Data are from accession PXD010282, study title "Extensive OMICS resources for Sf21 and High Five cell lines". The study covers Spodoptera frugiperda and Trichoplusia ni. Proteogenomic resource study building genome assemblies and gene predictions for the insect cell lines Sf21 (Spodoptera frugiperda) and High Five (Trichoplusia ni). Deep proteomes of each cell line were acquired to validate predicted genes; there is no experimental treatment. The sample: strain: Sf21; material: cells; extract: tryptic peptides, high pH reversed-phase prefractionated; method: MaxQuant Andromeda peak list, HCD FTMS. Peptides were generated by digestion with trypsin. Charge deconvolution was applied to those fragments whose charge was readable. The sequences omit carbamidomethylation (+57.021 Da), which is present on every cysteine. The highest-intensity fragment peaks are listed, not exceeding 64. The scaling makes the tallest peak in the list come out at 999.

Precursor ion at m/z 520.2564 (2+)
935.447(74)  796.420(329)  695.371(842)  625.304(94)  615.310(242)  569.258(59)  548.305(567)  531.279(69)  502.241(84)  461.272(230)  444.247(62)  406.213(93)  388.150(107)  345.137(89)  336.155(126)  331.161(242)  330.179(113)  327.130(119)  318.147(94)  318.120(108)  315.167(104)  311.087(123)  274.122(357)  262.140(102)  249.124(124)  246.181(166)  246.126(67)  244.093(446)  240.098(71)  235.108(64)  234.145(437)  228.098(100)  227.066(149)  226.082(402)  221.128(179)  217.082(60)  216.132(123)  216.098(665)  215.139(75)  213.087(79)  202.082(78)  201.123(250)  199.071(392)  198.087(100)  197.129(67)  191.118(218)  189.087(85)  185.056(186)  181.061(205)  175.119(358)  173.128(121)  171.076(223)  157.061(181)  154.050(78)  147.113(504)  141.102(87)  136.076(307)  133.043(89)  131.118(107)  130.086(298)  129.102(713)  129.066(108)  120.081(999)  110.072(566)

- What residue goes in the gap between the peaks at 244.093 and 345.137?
  With a residue mass of 101.048, threonine (T) matches the gap of 101.044.

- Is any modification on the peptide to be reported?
  No, none to report.

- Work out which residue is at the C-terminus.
  Lysine (K).

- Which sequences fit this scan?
  NETFSLNSK (firm, 99%)

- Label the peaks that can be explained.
  120.081 imm(F); 695.371 y6; 129.102 y1-H2O; 216.098 a2; 548.305 y5; 147.113 y1; 244.093 b2; 234.145 y2; 226.082 b2-H2O; 796.420 y7; 130.086 y1-NH3; 201.123 internal SL; 331.161 y3-NH3; 461.272 y4; 221.128 internal TF-CO; 227.066 b2-NH3; 336.155 internal TFS; 249.124 internal TF; 216.132 y2-H2O; 173.128 internal SL-CO; 327.130 b3-H2O; 330.179 y3-H2O; 315.167 internal SLN; 318.147 internal TFS-H2O; 345.137 b3; 202.082 internal NS; 531.279 y5-NH3; 235.108 internal FS; 444.247 y4-NH3

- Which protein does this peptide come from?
  Serrate RNA effector molecule homolog (LOC118279610, A0A9R0DWT5, Spodoptera frugiperda), residues 591 to 599 (not unique: other genes encoding it, 1).

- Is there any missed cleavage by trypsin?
  No missed sites.